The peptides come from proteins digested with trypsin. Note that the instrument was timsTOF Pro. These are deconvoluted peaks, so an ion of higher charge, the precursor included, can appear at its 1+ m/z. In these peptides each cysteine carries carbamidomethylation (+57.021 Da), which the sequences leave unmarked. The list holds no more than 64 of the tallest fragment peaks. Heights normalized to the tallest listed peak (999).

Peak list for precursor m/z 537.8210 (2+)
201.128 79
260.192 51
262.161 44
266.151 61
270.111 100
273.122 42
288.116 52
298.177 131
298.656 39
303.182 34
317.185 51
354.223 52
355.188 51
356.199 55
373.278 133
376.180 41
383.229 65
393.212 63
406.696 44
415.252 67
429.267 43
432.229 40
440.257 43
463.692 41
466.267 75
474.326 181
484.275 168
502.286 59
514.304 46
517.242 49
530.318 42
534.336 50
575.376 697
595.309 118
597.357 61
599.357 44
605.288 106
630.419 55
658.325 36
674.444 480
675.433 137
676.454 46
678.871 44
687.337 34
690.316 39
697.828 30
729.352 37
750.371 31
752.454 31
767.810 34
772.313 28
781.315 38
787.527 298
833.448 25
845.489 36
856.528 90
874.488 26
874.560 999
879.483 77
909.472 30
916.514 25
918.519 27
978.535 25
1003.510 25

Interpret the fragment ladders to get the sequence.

A precursor at m/z 537.8210 with charge 2+ means a neutral mass of 1073.627 Da.

y series, read from the C-terminus, beginning at water plus a proton (19.018):
y2 260.192: +241.174 = possibly K + L/I (order not shown)
y3 373.278: +113.086 = L/I
y4 474.326: +101.048 = T
y5 575.376: +101.050 = T
y6 674.444: +99.068 = V
y7 787.527: +113.083 = L/I
y8 874.560: +87.033 = S
Last y -> MH+ (whole peptide): 200.07 = possibly A + E (order not shown)

That gives [gap 200.07]SLVTTL[gap 241.174]; these steps do not settle the rest. L = Leu or Ile.

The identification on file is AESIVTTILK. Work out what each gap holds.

200.07 Da is AE, whose residues add up to 200.080.
241.174 Da is LK, whose residues add up to 241.179.
Calculated mass 1073.633 Da; observed 1073.627 Da.

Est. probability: 99%
Interpreted peaks:
ion	m/z
y2	260.192
b3-H2O	270.111
b3	288.116
y3	373.278
internal IVTT	415.252
y8-NH3++	429.267
y4	474.326
y5	575.376
y6	674.444
y7	787.527
y8	874.560